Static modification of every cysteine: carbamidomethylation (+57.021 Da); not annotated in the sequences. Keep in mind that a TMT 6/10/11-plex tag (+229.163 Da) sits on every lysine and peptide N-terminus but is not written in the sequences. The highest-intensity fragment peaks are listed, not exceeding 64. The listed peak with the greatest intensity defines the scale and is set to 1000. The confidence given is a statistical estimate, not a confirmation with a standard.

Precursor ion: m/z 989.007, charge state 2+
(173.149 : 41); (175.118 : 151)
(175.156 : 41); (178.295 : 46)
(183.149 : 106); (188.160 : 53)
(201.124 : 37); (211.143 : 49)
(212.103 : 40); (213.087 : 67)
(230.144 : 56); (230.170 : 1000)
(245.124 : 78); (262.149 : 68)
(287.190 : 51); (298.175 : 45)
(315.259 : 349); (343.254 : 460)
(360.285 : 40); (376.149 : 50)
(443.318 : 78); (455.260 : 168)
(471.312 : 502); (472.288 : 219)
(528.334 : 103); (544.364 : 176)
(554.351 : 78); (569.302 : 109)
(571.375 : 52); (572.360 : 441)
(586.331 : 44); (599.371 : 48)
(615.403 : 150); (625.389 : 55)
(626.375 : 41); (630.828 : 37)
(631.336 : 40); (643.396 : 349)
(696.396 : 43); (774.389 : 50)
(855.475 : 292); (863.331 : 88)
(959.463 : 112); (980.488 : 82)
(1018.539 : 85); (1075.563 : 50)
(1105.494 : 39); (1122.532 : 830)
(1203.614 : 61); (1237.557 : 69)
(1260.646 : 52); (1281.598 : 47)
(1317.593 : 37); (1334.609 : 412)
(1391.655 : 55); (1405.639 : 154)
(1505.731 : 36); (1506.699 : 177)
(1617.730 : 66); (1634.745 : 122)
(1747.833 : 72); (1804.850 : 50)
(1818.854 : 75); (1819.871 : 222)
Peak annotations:
- cleaved tag, 230.170
- y10, 1122.532
- b2, 471.312
- b1, 343.254
- b3, 572.360
- y12, 1334.609
- a1, 315.259
- b4, 643.396
- b6, 855.475
- y4, 472.288
- y14, 1506.699
- a3, 544.364
- y4-NH3, 455.260
- y13, 1405.639
- y1, 175.118
- a4, 615.403
- y15, 1634.745
- y9, 959.463
- y5-NH3, 569.302
- int(PI-CO), 183.149
- b7, 1018.539
- p-NH3^2+, 980.488
- y2-NH3, 245.124
- a2, 443.318
- b3-H2O, 554.351
- y11, 1237.557
- y2, 262.149
- int(PD), 213.087
- y15-NH3, 1617.730
- b9, 1203.614
- b4-H2O, 625.389
- b10, 1260.646
- b8, 1075.563
- int(PDY), 376.149
- y7, 774.389
- int(PI), 211.143
- int(PIS), 298.175
- y5, 586.331
- b4-NH3, 626.375
- int(NP), 212.103
- y10-NH3, 1105.494
- int(IS), 201.124
- y12-NH3, 1317.593
- b12, 1505.731
Best hit: LQTAPDYGQGMNPISR, 0.99
Modified residues: only the fixed ones | Molecular formula: C82[13C]4H138N23[15N]O27S | Share of listed intensity explained: 86% | Bonds covered: 14 of 15 | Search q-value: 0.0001 | Protein match: Double-stranded RNA-binding protein Staufen homolog 1 (Stau1, Q3UKX3) | Organism: Mus musculus

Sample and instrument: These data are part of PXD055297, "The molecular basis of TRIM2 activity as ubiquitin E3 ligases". Species in the dataset: Homo sapiens and Mus musculus. Experimental condition: method: TMT isobaric labelling, high pH reversed-phase fractionation, nanoLC-MS/MS DDA; fraction: fraction 11. Digestion: trypsin. The fragmentation method was HCD.